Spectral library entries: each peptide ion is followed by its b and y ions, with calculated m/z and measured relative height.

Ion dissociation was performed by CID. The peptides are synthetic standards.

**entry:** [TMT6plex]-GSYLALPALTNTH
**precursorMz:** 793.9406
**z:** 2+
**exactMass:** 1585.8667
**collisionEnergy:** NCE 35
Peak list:
257.124 ... 3 y(2)
371.167 ... 4 y(3)
472.215 ... 8 y(4)
537.287 ... 2 b(3)
585.299 ... 7 y(5)
650.371 ... 2 b(4)
656.336 ... 3 y(6)
721.408 ... 35 b(5)
753.389 ... 49 y(7)
834.492 ... 100 b(6)
866.473 ... 6 y(8)
931.545 ... 2 b(7)
937.510 ... 1 y(9)
1002.582 ... 19 b(8)
1115.666 ... 23 b(9)
1216.714 ... 12 b(10)
1330.757 ... 11 b(11)
1431.804 ... 27 b(12)

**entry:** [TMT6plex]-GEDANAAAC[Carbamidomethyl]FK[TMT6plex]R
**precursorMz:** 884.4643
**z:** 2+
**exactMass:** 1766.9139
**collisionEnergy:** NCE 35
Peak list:
287.192 ... 3 b(1)
416.234 ... 17 b(2)
491.279 ... 1 y(6)(2+)
526.797 ... 3 y(7)(2+)
531.261 ... 100 b(3)
532.377 ... 18 y(2)
583.819 ... 6 y(8)(2+)
602.298 ... 8 b(4)
619.337 ... 89 y(9)(2+)
676.851 ... 18 y(10)(2+)
679.445 ... 5 y(3)
716.341 ... 23 b(5)
741.372 ... 4 y(11)(2+)
787.378 ... 19 b(6)
797.408 ... 34 b(11)(2+)
839.476 ... 29 y(4)
858.415 ... 19 b(7)
910.513 ... 16 y(5)
929.453 ... 12 b(8)
981.550 ... 20 y(6)
1052.587 ... 14 y(7)
1089.483 ... 4 b(9)
1166.630 ... 11 y(8)
1236.552 ... 7 b(10)
1237.667 ... 87 y(9)
1352.694 ... 12 y(10)
1481.737 ... 2 y(11)
1593.810 ... 18 b(11)

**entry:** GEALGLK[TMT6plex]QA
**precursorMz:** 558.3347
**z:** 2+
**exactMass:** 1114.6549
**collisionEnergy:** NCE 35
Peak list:
187.071 ... 6 b(2)
218.114 ... 12 y(2)
258.108 ... 19 b(3)
344.731 ... 3 y(4)(2+)
371.193 ... 16 b(4)
373.242 ... 3 y(5)(2+)
428.214 ... 9 b(5)
429.784 ... 27 y(6)(2+)
449.782 ... 34 b(7)(2+)
465.303 ... 36 y(7)(2+)
513.811 ... 100 b(8)(2+)
529.824 ... 15 y(8)(2+)
541.298 ... 41 b(6)
575.371 ... 60 y(3)
688.456 ... 18 y(4)
745.477 ... 66 y(5)
858.561 ... 4 y(6)
898.556 ... 52 b(7)
929.598 ... 2 y(7)

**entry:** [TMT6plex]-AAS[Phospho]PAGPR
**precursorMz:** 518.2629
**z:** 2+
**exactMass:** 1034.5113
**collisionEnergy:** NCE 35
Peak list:
175.119 ... 48 y(1)
200.619 ... 2 y(4)(2+)
249.145 ... 2 y(5)(2+)
272.172 ... 36 y(2)
301.207 ... 4 b(1)
329.193 ... 38 y(3)
332.644 ... 4 y(6)(2+)
368.163 ... 3 y(7)(2+)
372.244 ... 34 b(2)
400.230 ... 3 y(4)
497.283 ... 100 y(5)
539.243 ... 5 b(3)
636.296 ... 6 b(4)
664.281 ... 6 y(6)
707.333 ... 2 b(5)
735.319 ... 5 y(7)
764.354 ... 53 b(6)
861.407 ... 29 b(7)

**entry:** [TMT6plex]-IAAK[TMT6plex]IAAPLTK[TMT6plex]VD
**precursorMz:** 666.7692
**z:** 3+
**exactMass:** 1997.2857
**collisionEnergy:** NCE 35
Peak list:
343.254 ... 13 b(1)
414.291 ... 8 b(2)
421.797 ... 45 b(4)(2+)
451.281 ... 5 y(6)(2+)
478.339 ... 64 b(5)(2+)
485.328 ... 5 b(3)
486.800 ... 3 y(7)(2+)
513.857 ... 83 b(6)(2+)
549.376 ... 100 b(7)(2+)
590.371 ... 57 y(3)
597.902 ... 7 b(8)(2+)
654.444 ... 8 b(9)(2+)
691.419 ... 16 y(4)
704.968 ... 11 b(10)(2+)
757.490 ... 8 y(10)(2+)
793.008 ... 18 y(11)(2+)
804.503 ... 11 y(5)
828.527 ... 26 y(12)(2+)
842.586 ... 4 b(4)
883.597 ... 4 b(11)(2+)
901.556 ... 89 y(6)
955.670 ... 4 b(5)
972.593 ... 29 y(7)
1026.708 ... 7 b(6)
1043.630 ... 20 y(8)
1097.745 ... 14 b(7)
1156.714 ... 6 y(9)
1307.881 ... 1 b(9)

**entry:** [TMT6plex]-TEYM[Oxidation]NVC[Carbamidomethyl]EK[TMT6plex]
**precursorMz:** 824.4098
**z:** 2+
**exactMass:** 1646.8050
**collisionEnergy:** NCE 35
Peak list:
376.276 ... 50 y(1)
460.260 ... 50 b(2)
623.324 ... 50 b(3)
665.349 ... 100 y(3)
770.359 ... 50 b(4)

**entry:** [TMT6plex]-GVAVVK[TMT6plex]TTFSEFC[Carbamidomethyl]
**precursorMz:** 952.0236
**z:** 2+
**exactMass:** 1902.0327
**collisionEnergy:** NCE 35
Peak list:
287.192 ... 3 b(1)
326.117 ... 2 y(2)
386.260 ... 8 b(2)
457.297 ... 11 b(3)
506.850 ... 9 b(6)(2+)
542.192 ... 2 y(4)
556.366 ... 15 b(4)
557.373 ... 11 b(7)(2+)
607.897 ... 10 b(8)(2+)
624.810 ... 2 y(8)(2+)
655.434 ... 8 b(5)
674.344 ... 4 y(9)(2+)
681.431 ... 18 b(9)(2+)
689.260 ... 3 y(5)
724.948 ... 20 b(10)(2+)
759.397 ... 4 y(11)(2+)
789.469 ... 100 b(11)(2+)
790.308 ... 21 y(6)
808.931 ... 2 y(12)(2+)
863.003 ... 80 b(12)(2+)
891.355 ... 6 y(7)
1012.692 ... 7 b(6)
1113.740 ... 5 b(7)
1214.787 ... 3 b(8)
1248.613 ... 11 y(8)
1347.682 ... 9 y(9)
1361.856 ... 2 b(9)
1446.750 ... 5 y(10)
1448.888 ... 3 b(10)
1517.787 ... 5 y(11)
1577.930 ... 2 b(11)
1616.856 ... 1 y(12)

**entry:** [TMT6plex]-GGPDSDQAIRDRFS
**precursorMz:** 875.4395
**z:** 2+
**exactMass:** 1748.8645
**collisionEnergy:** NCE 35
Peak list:
287.192 ... 3 b(1)
344.213 ... 4 b(2)
409.219 ... 20 y(3)
441.266 ... 1 b(3)
496.767 ... 5 y(8)(2+)
524.246 ... 7 y(4)
554.281 ... 2 y(9)(2+)
556.293 ... 84 b(4)
597.797 ... 12 y(10)(2+)
613.820 ... 1 b(10)(2+)
643.325 ... 5 b(5)
655.310 ... 1 y(11)(2+)
671.333 ... 24 b(11)(2+)
680.347 ... 2 y(5)
703.837 ... 2 y(12)(2+)
732.347 ... 8 y(13)(2+)
749.384 ... 10 b(12)(2+)
758.352 ... 100 b(6)
793.432 ... 4 y(6)
822.918 ... 19 b(13)(2+)
864.469 ... 1 y(7)
886.410 ... 3 b(7)
957.448 ... 11 b(8)
992.527 ... 47 y(8)
1070.532 ... 5 b(9)
1107.554 ... 2 y(9)
1194.586 ... 41 y(10)
1226.633 ... 6 b(10)
1341.660 ... 27 b(11)

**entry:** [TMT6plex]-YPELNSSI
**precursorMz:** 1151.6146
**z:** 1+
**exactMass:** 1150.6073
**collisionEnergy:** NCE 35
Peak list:
393.234 ... 43 b(1)
420.209 ... 1 y(4)
490.286 ... 4 b(2)
533.293 ... 3 y(5)
619.329 ... 59 b(3)
732.413 ... 43 b(4)
759.388 ... 100 y(7)
846.456 ... 68 b(5)
933.488 ... 53 b(6)
1020.520 ... 54 b(7)